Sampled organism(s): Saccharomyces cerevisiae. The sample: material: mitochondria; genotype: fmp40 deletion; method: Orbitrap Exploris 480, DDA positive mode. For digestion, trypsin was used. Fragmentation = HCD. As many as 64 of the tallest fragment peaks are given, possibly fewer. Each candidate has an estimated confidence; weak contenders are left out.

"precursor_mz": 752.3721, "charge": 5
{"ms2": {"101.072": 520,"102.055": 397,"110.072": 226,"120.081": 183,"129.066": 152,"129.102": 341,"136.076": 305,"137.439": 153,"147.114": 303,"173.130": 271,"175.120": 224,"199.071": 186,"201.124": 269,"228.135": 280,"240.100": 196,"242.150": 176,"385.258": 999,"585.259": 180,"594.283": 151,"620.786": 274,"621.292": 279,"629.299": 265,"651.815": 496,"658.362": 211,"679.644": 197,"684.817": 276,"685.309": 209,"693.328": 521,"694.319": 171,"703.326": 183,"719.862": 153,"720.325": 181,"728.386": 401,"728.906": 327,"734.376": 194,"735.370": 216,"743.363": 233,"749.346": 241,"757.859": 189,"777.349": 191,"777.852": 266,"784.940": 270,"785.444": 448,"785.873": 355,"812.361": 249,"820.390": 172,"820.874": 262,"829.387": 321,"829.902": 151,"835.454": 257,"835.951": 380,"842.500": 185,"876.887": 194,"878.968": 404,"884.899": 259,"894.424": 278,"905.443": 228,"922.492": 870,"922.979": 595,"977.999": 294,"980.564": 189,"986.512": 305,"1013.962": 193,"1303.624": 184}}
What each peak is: 101.072 a(1); 102.055 Imm-E; 110.072 Imm-H; 136.076 Imm-Y; 175.120 y(1); 228.135 internal-LN; 242.150 b(2); 385.258 y(3); 585.259 b(10)-NH3++; 620.786 b(11)-NH3++; 621.292 b(11)-NH3++ isotope; 629.299 b(11)++; 684.817 b(12)-NH3++; 693.328 b(12)++; 719.862 y(12)-NH3++; 728.386 y(12)++; 777.349 b(14)-NH3++; 777.852 b(14)-NH3++ isotope; 784.940 y(13)++; 785.444 y(13)++ isotope; 785.873 b(14)++; 820.390 b(15)-H2O++; 820.874 b(15)-NH3++; 829.387 b(15)++; 835.454 y(14)++; 835.951 y(14)++ isotope; 842.500 y(7); 878.968 y(15)++; 884.899 b(16)-H2O++; 922.492 y(16)++; 977.999 y(17)-NH3++; 986.512 y(17)++
Best candidate: QLQAQHHPDMAQQGSEQSSTLNQAYHTLKDPLR
P(correct): 0.90
Competing matches: none
Modified residues: none
Mass error: +5.7 ppm
Share of listed intensity explained: 59%
Bonds covered: 14 of 32
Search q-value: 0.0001
Protein's organism: Saccharomyces cerevisiae
Neutral mass: 3756.824 Da